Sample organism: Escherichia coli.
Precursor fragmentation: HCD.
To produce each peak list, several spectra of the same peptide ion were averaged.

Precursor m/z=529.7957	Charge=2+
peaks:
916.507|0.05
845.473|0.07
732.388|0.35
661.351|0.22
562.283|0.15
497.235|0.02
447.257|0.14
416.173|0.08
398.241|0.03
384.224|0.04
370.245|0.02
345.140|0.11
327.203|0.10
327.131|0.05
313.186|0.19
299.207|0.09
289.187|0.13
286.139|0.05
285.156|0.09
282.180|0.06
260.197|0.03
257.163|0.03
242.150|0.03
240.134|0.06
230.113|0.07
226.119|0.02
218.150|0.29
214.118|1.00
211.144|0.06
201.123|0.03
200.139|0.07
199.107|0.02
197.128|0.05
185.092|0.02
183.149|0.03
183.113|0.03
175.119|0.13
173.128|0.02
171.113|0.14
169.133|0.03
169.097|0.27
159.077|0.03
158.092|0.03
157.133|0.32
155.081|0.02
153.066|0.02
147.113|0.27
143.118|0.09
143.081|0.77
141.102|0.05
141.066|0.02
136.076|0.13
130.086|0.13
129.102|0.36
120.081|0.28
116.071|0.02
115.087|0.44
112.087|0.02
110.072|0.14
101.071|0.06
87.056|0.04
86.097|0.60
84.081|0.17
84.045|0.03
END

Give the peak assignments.
y1+ +K: 147.113
y2+ +A: 218.150
y3+ +A: 289.187
y5+ +SA: 447.257
y6+ +D: 562.283
y7+ +V: 661.351
y8+ +A: 732.388
y9+ +L: 845.473
y10+ +A: 916.507
b2+ +AA: 143.081
b3+ +A: 214.118
b4+ +L: 327.203
b5+ +A: 398.241
y1-H2O+: 129.102
y1-NH3+: 130.086
y2-H2O+: 200.139
y2-NH3+: 201.123
a2+: 115.087
a4+: 299.207
a5+: 370.245
internal SA-H2O: 141.066
internal AV-CO: 143.118
internal SA: 159.077
internal AV: 171.113
internal SAA: 230.113
internal AVD: 286.139
internal DSAA: 345.140
imm(K-NH3): 84.081
imm(L/I): 86.097

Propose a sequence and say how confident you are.
1. AAALAVDSAAAK | firm

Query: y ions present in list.
y1, y2, y3, y5, y6, y7, y8, y9 and y10.

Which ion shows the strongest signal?
Peak at m/z 214.118, assigned b3+: the first 3 residues (AAA), charge 1+.

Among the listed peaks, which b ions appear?
b2, b3, b4 and b5.